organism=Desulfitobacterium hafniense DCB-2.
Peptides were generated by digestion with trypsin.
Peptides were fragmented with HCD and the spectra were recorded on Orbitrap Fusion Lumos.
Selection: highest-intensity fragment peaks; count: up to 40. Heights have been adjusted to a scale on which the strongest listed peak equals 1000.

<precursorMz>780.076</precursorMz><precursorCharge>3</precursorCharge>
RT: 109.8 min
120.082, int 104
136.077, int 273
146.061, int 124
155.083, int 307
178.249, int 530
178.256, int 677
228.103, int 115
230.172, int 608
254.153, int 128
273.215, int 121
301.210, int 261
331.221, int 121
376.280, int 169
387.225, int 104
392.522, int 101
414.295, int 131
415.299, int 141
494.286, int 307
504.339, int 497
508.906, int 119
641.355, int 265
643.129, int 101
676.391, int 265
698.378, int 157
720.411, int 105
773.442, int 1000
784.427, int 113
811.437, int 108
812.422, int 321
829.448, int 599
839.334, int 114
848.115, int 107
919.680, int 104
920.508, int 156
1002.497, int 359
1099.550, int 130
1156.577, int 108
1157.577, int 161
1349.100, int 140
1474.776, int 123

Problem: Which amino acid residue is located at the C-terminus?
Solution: That is lysine (K).

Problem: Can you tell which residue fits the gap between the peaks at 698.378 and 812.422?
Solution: gap=114.044; residue=asparagine (N); residue mass=114.043

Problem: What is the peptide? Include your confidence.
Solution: [TMT6plex]-TYFGNW[Trp->Kynurenin]PGVYFPGDGAK[TMT6plex] (probable, 90%)

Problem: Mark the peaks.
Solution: 376.280 (y1+), 504.339 (y3+), 676.391 (y5+), 773.442 (y6+), 387.225 (y6++), 920.508 (y7+), 331.221 (b1+), 494.286 (b2+), 641.355 (b3+), 698.378 (b4+), 812.422 (b5+), 1002.497 (b6+), 1099.550 (b7+), 1156.577 (b8+), 784.427 (a5+), 155.083 (int PG), 254.153 (int PGV), 120.082 (immonium F), 136.077 (immonium Y), 230.172 (cleaved tag)

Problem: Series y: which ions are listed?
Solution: y1, y3, y5, y6 and y7.

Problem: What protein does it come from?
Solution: Acetyl-coenzyme A synthetase (acsA, B8FTY5), residues 485 to 501.

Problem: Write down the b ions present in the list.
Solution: b1, b2, b3, b4, b5, b6, b7 and b8.